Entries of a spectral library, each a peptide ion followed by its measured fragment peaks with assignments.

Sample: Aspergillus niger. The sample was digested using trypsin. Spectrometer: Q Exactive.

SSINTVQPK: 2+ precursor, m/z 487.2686
69.070   3 | 70.066   10 immonium P | 72.081   10 immonium V | 74.061   1 immonium T | 84.045   4 immonium Q-17
84.081   5 immonium K-17 | 86.060   2 | 86.097   100 immonium L/I | 87.055   2 immonium N | 101.071   5 immonium Q
101.107   1 immonium K | 102.055   6 | 110.071   2 | 116.071   1 | 129.065   7
129.102   6 y1-18 | 130.086   1 y1-17 | 136.075   4 | 147.076   17 a2 | 147.112   5 y1
155.118   2 | 157.061   4 b2-18 | 173.128   16 SI-28 internal | 175.071   10 b2 | 183.112   4 SI-18 internal
188.102   3 NT-28 internal | 198.086   3 NT-18 internal | 201.123   4 SI internal | 208.107   3 | 211.106   2
216.097   11 NT internal | 226.154   5 y2-18 | 228.133   7 IN internal | 231.133   1 | 242.150   2
244.165   38 y2 | 269.160   3 | 270.144   8 b3-18 | 287.169   2 | 297.154   7 SIN-18 internal
298.134   2 | 311.170   3 INT-18 internal | 313.148   1 | 315.165   8 SIN internal | 329.181   5 INT internal
332.191   2 | 334.687   1 y6-18(2+) | 339.162   1 | 354.212   10 y3-18 | 355.195   14 y3-17
372.223   5 y3 | 376.661   2 | 425.212   3 | 426.195   2 | 443.222   3 NTVQ internal
469.273   1 | 471.291   4 y4 | 572.338   7 y5 | 580.258   3 | 668.367   3 y6-18
669.357   6 y6-17 | 677.309   1 | 686.381   14 y6 | 799.468   1 y7
Posterior probability: 99%

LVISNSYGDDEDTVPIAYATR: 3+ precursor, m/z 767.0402
158.092   2 y1-17 | 159.078   1 | 159.092   3 | 171.113   2 | 173.092   3 AT internal
173.128   3 IS-28 internal | 175.119   10 y1 | 177.054   5 | 181.048   1 | 183.149   19 PI-28 internal
184.073   6 | 185.164   16 a2 | 197.128   1 VP internal | 199.071   3 DT-18 internal | 201.122   5 IS internal
207.113   1 AY-28 internal | 211.144   10 PI internal | 213.123   1 | 213.159   15 b2 | 217.081   3 DT internal
235.107   4 AY internal | 235.143   1 | 242.150   1 | 245.076   5 DE internal | 250.070   1
253.117   3 | 254.149   12 | 259.139   4 y2-17 | 268.081   8 | 271.103   1 SNS-18 internal
272.160   4 | 276.165   1 y2 | 282.180   9 PIA internal | 289.112   1 SNS internal | 311.170   4
326.243   2 b3 | 329.182   1 | 330.178   3 y3-17 | 347.201   3 y3 | 353.217   3
360.101   3 DDE internal | 383.212   3 | 396.221   6 y7(2+) | 400.217   1 | 401.223   2
402.197   1 ISNS internal | 417.124   1 GDDE internal | 417.248   1 | 434.165   2 | 445.243   4 PIAY internal
451.145   2 YGDD internal | 488.288   1 | 493.239   3 y4-17 | 510.263   9 y4 | 581.302   29 y5
614.349   2 b6 | 694.387   11 y6 | 695.212   2 | 773.443   2 | 774.417   4 y7-17
791.438   100 y7 | 792.295   1 | 890.503   4 y8 | 1106.583   1 y10
Posterior probability: 99%